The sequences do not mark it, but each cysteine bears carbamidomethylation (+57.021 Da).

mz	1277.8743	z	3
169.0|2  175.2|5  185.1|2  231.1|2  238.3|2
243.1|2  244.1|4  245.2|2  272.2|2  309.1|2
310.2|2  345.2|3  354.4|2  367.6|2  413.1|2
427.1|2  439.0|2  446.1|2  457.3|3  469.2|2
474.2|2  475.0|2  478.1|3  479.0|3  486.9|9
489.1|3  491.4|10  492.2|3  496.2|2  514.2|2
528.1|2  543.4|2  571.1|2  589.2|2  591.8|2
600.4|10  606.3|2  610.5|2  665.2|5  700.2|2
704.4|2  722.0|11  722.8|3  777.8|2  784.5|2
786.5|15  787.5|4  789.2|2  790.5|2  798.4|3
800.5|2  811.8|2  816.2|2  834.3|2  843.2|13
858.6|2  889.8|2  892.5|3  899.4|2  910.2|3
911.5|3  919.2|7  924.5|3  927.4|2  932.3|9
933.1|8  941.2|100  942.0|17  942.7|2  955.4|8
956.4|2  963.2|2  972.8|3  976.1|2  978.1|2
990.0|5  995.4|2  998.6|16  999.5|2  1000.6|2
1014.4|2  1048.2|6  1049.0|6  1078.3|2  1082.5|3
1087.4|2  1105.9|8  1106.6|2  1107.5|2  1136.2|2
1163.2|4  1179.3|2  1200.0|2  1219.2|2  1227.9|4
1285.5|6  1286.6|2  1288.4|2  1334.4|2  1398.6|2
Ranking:
  DDNEGEDDEEDDEDDVDPVIENENIPLRDTTNR	confident, 99%
Mods: none; Chemical formula: C151H231N43O74; Calculated mass: 3830.5634 Da; Intensity explained: 53%; Bond coverage: 16 of 32; Precursor neutral mass: 3830.601 Da; Residues the ladder does not order: E4-D14, N22-E23, P26-R28, T30-N32
Explained peaks:
y1	175.2
b2	231.1
y2-NH3	272.2
b3	345.2
y8++	486.9
y4	491.4
y4 isotope	492.2
y9++	543.4
y10++	600.4
y5	606.3
y12++	722.0
y13++	786.5
y14++	843.2
y15++	892.5
y16-H2O++ or y16-NH3++	932.3
y16++	941.2
y8-NH3	955.4
y8-NH3 isotope	956.4
y17++	998.6
y18++	1048.2
y19++	1105.9

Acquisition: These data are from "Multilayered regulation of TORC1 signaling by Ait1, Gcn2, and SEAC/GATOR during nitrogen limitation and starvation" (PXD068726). The sample was sourced from Saccharomyces cerevisiae. The digest was prepared with trypsin. The peptides were measured on Orbitrap Fusion Lumos. Fragment m/z values are accurate only to about 0.5.